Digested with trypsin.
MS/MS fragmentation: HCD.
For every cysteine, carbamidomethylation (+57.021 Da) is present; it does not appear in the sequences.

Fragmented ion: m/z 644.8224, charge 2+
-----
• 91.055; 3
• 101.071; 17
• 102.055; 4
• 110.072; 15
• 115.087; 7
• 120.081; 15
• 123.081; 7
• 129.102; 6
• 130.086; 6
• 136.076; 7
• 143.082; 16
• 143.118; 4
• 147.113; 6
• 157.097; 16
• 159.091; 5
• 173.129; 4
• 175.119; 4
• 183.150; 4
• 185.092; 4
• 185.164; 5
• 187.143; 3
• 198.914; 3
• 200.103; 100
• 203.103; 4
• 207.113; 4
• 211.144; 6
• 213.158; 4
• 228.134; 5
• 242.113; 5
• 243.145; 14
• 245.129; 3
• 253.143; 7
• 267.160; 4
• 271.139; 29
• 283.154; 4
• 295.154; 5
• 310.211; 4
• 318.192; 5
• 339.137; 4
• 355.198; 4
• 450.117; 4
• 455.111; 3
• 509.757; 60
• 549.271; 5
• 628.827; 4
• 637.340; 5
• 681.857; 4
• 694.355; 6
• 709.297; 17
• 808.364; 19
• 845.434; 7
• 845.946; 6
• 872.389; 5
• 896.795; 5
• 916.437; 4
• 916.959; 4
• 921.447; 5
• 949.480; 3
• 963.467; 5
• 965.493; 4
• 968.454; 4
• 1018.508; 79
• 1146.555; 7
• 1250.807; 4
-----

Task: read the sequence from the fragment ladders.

Precursor (2+) at m/z 644.8224: neutral mass 1287.630 Da.

With water plus a proton (19.018) as the starting point, the y ladder from the C-terminus reads:
y1 147.113: +128.095 = K
y? 549.271: +402.158 = an open gap
y? 709.297: +160.026 = C(+57.02)
y? 808.364: +99.067 = V
y? 921.447: +113.083 = L/I
y? 1018.508: +97.061 = P
y? 1146.555: +128.047 = perhaps Q, or A + G (order unknown)
From the last y ion to the whole peptide (MH+): 142.08 = a mass that would fit A + A

From a start of one proton (1.007), the b ions read from the N-terminal end:
b? 143.082: +142.075 = a mass that would fit A + A
b? 200.103: +57.021 = G
b? 271.139: +71.036 = A

That gives [142.075 Da]GAPLVC[402.158 Da]K; these steps do not settle the rest. L stands for leucine or isoleucine, which have the same mass.

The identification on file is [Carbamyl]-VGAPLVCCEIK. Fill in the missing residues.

142.075 = [Carbamyl]-V (calculated 142.074)
402.158 = C[Carbamidomethyl]EI (calculated 402.157)
Calculated mass 1287.632 Da; observed 1287.630 Da.

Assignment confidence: firm, 99%
Fragment ions: 147.11 y1, 549.27 y4, 709.30 y5, 808.36 y6, 921.45 y7, 1018.51 y8, 509.76 y8++, 1146.56 y10, 143.08 b1, 200.10 b2, 271.14 b3, 129.10 y1-H2O, 130.09 y1-NH3, 115.09 a1, 243.15 a3, 183.15 PL-CO internal, 185.16 LV-CO internal, 211.14 PL internal, 213.16 LV internal, 310.21 PLV internal, 102.06 imm E